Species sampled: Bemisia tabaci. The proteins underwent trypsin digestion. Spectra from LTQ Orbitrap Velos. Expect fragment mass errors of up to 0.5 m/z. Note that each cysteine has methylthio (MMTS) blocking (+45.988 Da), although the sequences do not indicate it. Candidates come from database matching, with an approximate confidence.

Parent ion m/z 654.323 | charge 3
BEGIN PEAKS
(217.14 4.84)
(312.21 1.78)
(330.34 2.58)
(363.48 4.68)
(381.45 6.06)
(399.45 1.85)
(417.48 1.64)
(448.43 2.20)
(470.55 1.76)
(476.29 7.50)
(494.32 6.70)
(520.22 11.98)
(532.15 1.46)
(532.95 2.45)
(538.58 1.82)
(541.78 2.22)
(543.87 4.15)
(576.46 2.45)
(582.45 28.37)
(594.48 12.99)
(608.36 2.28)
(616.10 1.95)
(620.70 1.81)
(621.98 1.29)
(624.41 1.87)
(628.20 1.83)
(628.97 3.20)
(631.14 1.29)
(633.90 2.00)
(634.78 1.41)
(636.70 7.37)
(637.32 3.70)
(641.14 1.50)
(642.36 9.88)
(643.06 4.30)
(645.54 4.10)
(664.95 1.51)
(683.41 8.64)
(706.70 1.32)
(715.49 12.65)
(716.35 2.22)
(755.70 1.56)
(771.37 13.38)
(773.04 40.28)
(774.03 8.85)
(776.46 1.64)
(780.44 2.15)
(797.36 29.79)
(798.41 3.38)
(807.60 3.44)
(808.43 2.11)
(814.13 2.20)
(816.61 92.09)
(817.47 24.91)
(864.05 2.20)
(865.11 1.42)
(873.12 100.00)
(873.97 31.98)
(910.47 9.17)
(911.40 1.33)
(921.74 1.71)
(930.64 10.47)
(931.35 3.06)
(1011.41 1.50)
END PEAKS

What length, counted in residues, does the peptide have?
Length: 16 residues.

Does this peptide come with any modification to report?
None to report.

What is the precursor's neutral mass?
1959.947 Da [(m/z − 1.00728) × 3].

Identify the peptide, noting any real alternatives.
#1 TDLSDEITFHEEQIKR, probability 0.99

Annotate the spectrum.
873.12 y14^2+, 816.61 y13^2+, 773.04 b13^2+ or y12^2+, 582.45 y14^3+, 594.48 y9^2+, 715.49 y11^2+, 930.64 y15^2+, 643.06 b6-H2O

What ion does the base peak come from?
m/z 873.12: y14^2+, the last 14 residues (LSDEITFHEEQIKR), charge 2+.

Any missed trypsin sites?
The enzyme failed to cut after K15, giving a count of 1.

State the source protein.
ATP synthase F1 subunit epsilon (BEMITA_LOCUS4408, A0A9P0G008), residues 55 to 70.